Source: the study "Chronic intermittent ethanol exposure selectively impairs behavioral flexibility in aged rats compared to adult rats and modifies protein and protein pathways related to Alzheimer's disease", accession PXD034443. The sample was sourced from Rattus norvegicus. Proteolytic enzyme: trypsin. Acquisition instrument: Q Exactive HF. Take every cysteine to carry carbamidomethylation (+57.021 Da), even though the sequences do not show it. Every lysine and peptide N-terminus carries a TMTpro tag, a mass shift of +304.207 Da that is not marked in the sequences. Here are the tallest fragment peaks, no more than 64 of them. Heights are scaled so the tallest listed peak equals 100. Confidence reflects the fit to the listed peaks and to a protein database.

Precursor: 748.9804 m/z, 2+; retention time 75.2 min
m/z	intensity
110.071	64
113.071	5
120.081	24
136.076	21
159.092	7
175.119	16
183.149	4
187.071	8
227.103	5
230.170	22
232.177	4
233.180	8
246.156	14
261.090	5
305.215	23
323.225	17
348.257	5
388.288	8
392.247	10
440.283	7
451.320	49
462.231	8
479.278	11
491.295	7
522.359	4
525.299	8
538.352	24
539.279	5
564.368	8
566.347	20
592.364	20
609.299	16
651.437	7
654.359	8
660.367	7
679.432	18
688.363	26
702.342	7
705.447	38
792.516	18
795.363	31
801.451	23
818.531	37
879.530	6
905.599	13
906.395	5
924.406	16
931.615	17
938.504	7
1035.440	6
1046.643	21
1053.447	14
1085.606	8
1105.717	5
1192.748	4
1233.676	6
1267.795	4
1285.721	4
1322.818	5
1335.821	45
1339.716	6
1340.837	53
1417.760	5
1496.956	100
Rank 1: SSILLIDK
Conf.: 99%
Molecular formula: C56[13C]14H123N11[15N]4O19; Calculated mass: 1495.9471 Da; Precursor error: -0.6 ppm; Matched intensity: 40%; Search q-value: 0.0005; Taxon: Rattus norvegicus; Stretches of unproven order: none
Assigned peaks:
- cleaved tag, 305.215
- b1, 392.247
- y1, 451.320
- b2, 479.278
- a3, 564.368
- y2, 566.347
- b3, 592.364
- y3, 679.432
- b4, 705.447
- y4, 792.516
- b5, 818.531
- y5, 905.599
- b6, 931.615
- b7, 1046.643
- y7, 1105.717
- precursor, 1496.956